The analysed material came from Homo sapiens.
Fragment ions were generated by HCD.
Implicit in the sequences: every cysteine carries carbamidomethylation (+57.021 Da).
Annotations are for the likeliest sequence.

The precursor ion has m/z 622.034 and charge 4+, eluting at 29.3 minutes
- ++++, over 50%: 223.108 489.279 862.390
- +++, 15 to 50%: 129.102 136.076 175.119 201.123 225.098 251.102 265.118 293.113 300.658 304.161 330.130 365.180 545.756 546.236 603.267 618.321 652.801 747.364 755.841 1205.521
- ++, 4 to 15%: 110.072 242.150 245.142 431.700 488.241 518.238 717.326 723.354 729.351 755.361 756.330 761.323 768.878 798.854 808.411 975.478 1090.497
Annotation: y_1 +R 175.119, y_2 +E 304.161, y_4 +GK 489.279, y_4(2+) 245.142, y_5 +E 618.321, y_6 +E 747.364, y_7 +D 862.390, y_7(2+) 431.700, y_8 +I 975.478, y_8(2+) 488.241, y_9 +D 1090.497, y_9(2+) 545.756, y_10 +D 1205.521, y_10(2+) 603.267, y_11(2+) +V 652.801, y_12(2+) +E 717.326, y_13(2+) +Y 798.854, b_2 +SY 251.102, b_5 +SHA 546.236, b_7 +TN 761.323, y_5-H2O(2+) 300.658, y_6-H2O 729.351, y_6-H2O(2+) 365.180, a_2 223.108, a_5 518.238, internal-SH 225.098, internal-YE-CO 265.118, internal-YE 293.113, internal-VDD 330.130, immonium H 110.072, immonium Y 136.076
Sequence: SYSHATNKYEVDDIDEEGKER
Est. probability: 0.99
Modified residues: none; Calculated mass: 2484.1041 Da; Backbone bonds with an ion: 15 of 20; Source protein: SAGA-associated factor 29 (SGF29, Q96ES7); Position in protein: 182-202; Taxon: Homo sapiens; Observed mass: 2484.107 Da